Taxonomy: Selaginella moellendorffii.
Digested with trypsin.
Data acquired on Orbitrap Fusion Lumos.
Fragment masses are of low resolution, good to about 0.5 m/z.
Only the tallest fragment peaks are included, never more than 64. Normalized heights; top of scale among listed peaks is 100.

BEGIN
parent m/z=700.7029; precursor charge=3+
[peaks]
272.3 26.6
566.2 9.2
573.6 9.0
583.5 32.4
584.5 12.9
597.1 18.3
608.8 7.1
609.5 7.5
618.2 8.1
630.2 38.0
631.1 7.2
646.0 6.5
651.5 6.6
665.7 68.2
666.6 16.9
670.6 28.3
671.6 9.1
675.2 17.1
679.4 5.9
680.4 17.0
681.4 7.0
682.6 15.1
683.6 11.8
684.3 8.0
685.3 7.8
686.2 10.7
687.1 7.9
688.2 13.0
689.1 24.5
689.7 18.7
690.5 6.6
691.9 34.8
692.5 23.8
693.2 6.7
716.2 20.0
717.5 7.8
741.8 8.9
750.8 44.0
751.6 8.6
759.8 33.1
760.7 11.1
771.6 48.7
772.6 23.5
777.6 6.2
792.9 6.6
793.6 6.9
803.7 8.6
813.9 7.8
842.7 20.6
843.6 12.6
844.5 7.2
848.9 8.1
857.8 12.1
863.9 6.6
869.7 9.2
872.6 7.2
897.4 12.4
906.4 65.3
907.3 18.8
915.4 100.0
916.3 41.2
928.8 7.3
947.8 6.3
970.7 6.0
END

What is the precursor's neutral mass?
The calculation (m/z − 1.00728) × 3 returns 2099.087 Da.

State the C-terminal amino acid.
Arginine, symbol R.

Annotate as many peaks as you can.
915.4 = b17²⁺ | 665.7 = b12²⁺ or y12²⁺ | 771.6 = b7 or y7 | 750.8 = b14-H2O²⁺ | 630.2 = b11²⁺ | 759.8 = b14²⁺ | 583.5 = y5 | 670.6 = y6 | 272.3 = y2 | 842.7 = y8 | 716.2 = b13²⁺ | 584.5 = y5 isotope | 843.6 = y8 isotope | 857.8 = b16²⁺ | 566.2 = b10²⁺ | 671.6 = y6 isotope | 803.7 = y14²⁺ | 970.7 = y9

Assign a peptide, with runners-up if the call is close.
IAGRPLYLDMQATSPVDPR
Estimated probability: 0.99
Alternative assignments: none in contention

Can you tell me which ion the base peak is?
m/z 915.4 is due to b17²⁺, that is, the first 17 residues (IAGRPLYLDMQATSPVD), charge 2+.

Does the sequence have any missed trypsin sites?
No site was missed.